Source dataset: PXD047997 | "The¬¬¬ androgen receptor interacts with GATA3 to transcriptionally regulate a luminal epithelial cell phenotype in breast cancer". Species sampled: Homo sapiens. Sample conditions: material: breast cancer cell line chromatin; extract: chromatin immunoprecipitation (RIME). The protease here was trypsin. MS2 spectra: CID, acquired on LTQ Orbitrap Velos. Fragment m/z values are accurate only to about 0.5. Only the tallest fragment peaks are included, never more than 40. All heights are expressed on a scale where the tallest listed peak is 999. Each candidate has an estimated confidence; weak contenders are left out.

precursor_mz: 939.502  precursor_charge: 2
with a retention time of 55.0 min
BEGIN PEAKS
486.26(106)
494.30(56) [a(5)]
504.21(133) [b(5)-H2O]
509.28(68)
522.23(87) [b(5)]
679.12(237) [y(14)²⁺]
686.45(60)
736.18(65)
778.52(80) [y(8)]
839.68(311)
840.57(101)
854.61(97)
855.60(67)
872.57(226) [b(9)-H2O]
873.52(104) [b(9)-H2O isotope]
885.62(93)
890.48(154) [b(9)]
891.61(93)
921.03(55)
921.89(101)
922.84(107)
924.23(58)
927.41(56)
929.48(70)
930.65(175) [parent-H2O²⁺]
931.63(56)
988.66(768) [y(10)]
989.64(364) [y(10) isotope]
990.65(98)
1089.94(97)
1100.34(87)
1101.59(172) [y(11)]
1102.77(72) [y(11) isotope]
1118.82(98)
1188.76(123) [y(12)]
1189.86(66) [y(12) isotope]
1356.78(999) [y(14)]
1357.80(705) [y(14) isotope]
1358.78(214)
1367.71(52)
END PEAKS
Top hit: YGSTLPASLPLGSASVTTR 90%
Modifications: none | Matched intensity: 67% | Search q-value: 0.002 | Termini: one end was not made by the enzyme | Residues the ladder does not order: Y1-L5, P6-A7, P10-L11, G12-R19